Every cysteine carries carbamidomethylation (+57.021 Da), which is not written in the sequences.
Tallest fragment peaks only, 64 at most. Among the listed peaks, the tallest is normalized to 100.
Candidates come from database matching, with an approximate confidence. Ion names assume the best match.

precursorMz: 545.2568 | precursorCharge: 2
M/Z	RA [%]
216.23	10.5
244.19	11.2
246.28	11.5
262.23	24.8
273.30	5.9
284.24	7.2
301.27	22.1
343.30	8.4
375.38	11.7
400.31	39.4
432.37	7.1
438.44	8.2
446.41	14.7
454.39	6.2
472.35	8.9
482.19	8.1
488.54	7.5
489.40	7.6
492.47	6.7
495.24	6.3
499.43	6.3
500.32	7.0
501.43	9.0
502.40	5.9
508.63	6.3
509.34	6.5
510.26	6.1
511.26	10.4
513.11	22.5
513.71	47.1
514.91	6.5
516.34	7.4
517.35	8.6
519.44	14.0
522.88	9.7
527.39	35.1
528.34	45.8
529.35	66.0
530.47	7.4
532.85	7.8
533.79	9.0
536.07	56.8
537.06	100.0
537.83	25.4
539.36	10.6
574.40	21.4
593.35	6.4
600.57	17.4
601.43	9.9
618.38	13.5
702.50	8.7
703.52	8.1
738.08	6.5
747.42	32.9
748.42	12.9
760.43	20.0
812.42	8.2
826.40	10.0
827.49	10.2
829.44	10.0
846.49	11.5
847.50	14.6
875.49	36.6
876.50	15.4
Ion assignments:
mz,ion
536.07,parent-H2O^2+
747.42,y6
618.38,y5
748.42,y6 isotope
846.49,y7
246.28,y2
244.19,b3
216.23,a3
826.40,b8-H2O
829.44,y7-NH3
472.35,b5
343.30,b4
489.40,y4
488.54,y8^2+
454.39,b5-H2O
Leading candidate: GGEVEEENVK (99%)
Mass error: +0.4 ppm
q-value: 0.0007
From protein: Caspase family p20 domain-containing protein (A0A8W8KUF6)
Species: Magallana gigas

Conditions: The sample comes from Magallana gigas. Digestion enzyme: trypsin. MS2 resolution: low (0.5 m/z tolerance).